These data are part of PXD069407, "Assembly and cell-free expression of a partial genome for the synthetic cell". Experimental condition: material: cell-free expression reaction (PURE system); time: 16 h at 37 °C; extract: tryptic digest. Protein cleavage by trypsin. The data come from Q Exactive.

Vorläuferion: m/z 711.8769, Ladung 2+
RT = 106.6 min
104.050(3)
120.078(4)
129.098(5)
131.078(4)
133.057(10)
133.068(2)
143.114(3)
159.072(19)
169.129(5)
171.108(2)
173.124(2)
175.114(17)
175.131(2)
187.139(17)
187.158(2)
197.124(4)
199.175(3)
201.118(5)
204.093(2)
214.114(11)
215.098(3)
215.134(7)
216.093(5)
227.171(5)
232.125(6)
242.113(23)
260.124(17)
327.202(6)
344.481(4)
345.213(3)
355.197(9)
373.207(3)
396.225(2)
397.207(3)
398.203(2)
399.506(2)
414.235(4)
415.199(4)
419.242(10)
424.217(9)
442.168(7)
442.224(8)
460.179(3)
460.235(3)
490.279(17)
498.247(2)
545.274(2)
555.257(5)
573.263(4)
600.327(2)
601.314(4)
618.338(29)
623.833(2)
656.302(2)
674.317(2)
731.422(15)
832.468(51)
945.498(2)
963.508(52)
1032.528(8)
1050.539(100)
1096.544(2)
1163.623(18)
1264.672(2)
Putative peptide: TGTLSMTIQAMLR
How sure: high
Modifications: none; Molecular formula: C59H107N17O19S2; Calculated mass: 1421.7371 Da; Precursor mass error: +1.5 ppm; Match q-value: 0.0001; Residues whose order the peaks leave open: T1-G2, M11-R13
Peaks accounted for: 419.242: y3 +MLR; 490.279: y4 +A; 618.338: y5 +Q; 731.422: y6 +I; 832.468: y7 +T; 963.508: y8 +M; 1050.539: y9 +S; 1163.623: y10 +L; 1264.672: y11 +T; 260.124: b3 +TGT; 373.207: b4 +L; 460.235: b5 +S; 601.314: y5-NH3; 945.498: y8-H2O; 1032.528: y9-H2O; 623.833: y11-H2O++; 242.113: b3-H2O; 355.197: b4-H2O; 442.224: b5-H2O; 573.263: b6-H2O; 674.317: b7-H2O; 345.213: a4; 414.235: int(TIQA)